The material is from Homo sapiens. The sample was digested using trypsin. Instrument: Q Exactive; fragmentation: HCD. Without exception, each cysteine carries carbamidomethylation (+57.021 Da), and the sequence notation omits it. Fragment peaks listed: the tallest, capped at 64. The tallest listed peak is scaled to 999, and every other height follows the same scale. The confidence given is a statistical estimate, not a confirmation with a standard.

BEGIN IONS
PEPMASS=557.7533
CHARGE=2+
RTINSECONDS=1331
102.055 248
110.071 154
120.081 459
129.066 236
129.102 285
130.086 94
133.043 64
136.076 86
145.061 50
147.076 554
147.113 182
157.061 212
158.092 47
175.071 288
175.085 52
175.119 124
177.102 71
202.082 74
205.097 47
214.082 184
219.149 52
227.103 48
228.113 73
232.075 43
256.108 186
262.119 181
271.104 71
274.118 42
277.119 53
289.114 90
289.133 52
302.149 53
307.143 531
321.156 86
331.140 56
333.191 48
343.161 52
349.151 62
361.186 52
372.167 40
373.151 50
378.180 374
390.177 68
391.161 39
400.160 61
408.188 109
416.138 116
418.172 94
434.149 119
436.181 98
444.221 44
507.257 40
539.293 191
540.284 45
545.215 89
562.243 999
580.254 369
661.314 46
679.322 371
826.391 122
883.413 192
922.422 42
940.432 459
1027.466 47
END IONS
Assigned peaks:
| m/z | ion |
|---|---|
| 120.081 | imm(F) |
| 129.102 | y1-H2O |
| 130.086 | y1-NH3 |
| 133.043 | imm(C(cam)) |
| 145.061 | internal SG |
| 147.076 | a2 |
| 147.113 | y1 |
| 157.061 | b2-H2O |
| 175.071 | b2 |
| 177.102 | internal GF-CO |
| 202.082 | internal SGG |
| 205.097 | internal GF |
| 214.082 | b3-H2O |
| 232.075 | internal AC |
| 262.119 | internal GGF |
| 271.104 | b4-H2O |
| 274.118 | internal W[Oxidation]A |
| 289.114 | b4 |
| 289.133 | y2-H2O |
| 302.149 | internal VW[Oxidation] |
| 307.143 | y2 |
| 349.151 | internal SGGF |
| 361.186 | internal GGFV |
| 378.180 | y3 |
| 408.188 | a5 |
| 418.172 | b5-H2O |
| 434.149 | internal W[Oxidation]AC |
| 436.181 | b5 |
| 562.243 | y4-H2O |
| 580.254 | y4 |
| 679.322 | y5 |
| 826.391 | y6 |
| 883.413 | y7 |
| 940.432 | y8 |
| 1027.466 | y9 |
Candidate sequences:
- SSGGFVW[Oxidation]ACK (prob. 90%)
PTMs: oxidation on W7; Cleavages seen: 9 of 9; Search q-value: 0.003; Precursor neutral mass: 1113.492 Da; Residues the ladder does not order: none